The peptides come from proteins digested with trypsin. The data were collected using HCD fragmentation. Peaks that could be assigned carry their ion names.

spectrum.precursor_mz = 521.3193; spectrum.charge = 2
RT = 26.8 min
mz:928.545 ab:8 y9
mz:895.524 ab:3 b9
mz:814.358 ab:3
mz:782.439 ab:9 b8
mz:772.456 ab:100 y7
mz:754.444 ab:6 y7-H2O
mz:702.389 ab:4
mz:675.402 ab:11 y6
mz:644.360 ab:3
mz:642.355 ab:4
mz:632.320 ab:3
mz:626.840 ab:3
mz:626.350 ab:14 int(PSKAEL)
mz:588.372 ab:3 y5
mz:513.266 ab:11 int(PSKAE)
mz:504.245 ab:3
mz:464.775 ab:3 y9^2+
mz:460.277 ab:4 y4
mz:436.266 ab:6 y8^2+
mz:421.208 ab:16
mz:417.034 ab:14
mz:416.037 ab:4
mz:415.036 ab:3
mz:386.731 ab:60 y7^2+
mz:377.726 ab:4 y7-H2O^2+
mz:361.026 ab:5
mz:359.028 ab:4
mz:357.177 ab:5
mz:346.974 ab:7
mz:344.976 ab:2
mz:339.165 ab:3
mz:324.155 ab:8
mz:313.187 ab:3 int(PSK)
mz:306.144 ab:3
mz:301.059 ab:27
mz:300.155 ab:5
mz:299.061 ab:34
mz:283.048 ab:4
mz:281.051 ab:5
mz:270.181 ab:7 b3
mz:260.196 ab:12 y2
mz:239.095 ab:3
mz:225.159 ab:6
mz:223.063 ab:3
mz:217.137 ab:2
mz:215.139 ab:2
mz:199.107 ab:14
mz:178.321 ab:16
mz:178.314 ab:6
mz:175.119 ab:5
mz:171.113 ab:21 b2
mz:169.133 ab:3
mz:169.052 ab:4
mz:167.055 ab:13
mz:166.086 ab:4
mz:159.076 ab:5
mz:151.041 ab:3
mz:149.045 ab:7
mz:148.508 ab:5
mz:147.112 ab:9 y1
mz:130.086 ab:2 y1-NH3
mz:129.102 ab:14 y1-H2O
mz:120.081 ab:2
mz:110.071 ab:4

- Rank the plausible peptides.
  LGVPSKAELK [high]

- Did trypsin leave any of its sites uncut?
  Yes; the enzyme missed 1, after K6.

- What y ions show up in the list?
  y1, y2, y4, y5, y6, y7, y8 and y9.

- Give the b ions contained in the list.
  b2, b3, b8 and b9.